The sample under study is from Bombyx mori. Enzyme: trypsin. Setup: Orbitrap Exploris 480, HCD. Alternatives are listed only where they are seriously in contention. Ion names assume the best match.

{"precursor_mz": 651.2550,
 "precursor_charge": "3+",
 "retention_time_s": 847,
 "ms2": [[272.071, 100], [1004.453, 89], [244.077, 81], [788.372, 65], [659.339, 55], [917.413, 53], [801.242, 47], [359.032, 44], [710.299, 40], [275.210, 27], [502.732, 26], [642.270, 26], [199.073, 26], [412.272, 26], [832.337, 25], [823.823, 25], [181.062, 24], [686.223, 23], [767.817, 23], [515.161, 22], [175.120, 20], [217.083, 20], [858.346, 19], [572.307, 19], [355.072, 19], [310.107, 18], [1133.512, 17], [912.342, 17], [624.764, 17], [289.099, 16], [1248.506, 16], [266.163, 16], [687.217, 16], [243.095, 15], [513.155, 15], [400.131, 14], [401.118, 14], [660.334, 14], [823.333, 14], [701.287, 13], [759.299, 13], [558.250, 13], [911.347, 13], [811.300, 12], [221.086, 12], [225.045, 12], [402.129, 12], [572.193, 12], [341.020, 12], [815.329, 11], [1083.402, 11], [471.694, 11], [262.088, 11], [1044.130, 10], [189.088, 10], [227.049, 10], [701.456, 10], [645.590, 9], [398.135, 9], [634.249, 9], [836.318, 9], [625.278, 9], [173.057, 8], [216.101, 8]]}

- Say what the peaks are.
  173.057 = DG internal | 189.088 = ES-CO internal | 199.073 = ES-H2O internal | 217.083 = ES internal | 266.163 = HK internal | 272.071 = b2-NH3 | 275.210 = y2 | 289.099 = b2 | 400.131 = b3-H2O | 401.118 = b3-NH3 | 402.129 = DGND internal | 412.272 = y3 | 502.732 = y8²⁺ | 515.161 = b4-H2O | 558.250 = y9-H2O²⁺ | 572.193 = b5-H2O | 572.307 = y4 | 624.764 = y10²⁺ | 645.590 = p-NH3³⁺ | 659.339 = y5 | 686.223 = b6-H2O | 687.217 = b6-NH3 | 701.287 = y12-H2O²⁺ | 710.299 = y12²⁺ | 759.299 = y13-NH3²⁺ | 767.817 = y13²⁺ | 788.372 = y6 | 801.242 = b7-H2O | 823.333 = y14-H2O²⁺ | 823.823 = y14-NH3²⁺ | 832.337 = y14²⁺ | 912.342 = y15²⁺ | 917.413 = y7 | 1004.453 = y8 | 1133.512 = y9 | 1248.506 = y10

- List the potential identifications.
  QC[+57.0215]EDGNDESEESC[+57.0215]HKK (prob. 0.99)